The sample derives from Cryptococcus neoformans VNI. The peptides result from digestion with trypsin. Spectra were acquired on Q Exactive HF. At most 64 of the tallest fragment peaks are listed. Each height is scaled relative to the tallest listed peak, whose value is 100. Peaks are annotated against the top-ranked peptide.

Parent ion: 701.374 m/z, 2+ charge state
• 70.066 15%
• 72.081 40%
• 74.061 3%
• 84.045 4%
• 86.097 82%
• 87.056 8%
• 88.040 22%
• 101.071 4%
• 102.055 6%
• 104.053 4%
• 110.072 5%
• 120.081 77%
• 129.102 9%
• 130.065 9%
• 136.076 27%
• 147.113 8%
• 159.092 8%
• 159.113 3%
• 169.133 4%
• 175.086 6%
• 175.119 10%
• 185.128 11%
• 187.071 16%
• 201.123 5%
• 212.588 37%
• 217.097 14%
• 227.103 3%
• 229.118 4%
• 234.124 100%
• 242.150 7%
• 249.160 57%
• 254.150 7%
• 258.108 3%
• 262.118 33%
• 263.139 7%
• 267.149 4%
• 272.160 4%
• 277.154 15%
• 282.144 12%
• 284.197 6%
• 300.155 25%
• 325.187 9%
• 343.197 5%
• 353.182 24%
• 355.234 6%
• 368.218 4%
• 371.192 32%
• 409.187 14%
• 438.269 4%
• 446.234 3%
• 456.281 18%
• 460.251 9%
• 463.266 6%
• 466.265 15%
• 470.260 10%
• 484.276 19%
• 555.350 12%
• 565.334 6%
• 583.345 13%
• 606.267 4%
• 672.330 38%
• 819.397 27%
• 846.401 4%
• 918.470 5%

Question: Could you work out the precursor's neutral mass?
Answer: That works out to 1400.733 Da: (m/z − 1.00728) × 2.

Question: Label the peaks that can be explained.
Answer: y1 +R at 175.119, y4 +TSP at 460.251, y6 +PD at 672.330, y7 +F at 819.397, y8 +V at 918.470, b2 +EG at 187.071, b3 +I at 300.155, b4 +A at 371.192, b5 +L at 484.276, b6 +V at 583.345, b3-H2O at 282.144, b4-H2O at 353.182, b5-H2O at 466.265, b6-H2O at 565.334, a1 at 102.055, a3 at 272.160, a4 at 343.197, a5 at 456.281, a6 at 555.350, internal IA at 185.128, internal GIA at 242.150, internal ALV at 284.197, internal GIAL at 355.234, imm P at 70.066, imm V at 72.081, imm T at 74.061, imm E-H2O at 84.045, imm L/I at 86.097, imm D at 88.040, imm F at 120.081

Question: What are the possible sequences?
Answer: EGIALVFPDTSPR
Certainty: confident
Competing matches: none in contention

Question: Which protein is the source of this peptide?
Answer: S-formylglutathione hydrolase (CNAG_06170, J9VVD4), residues 76 to 88.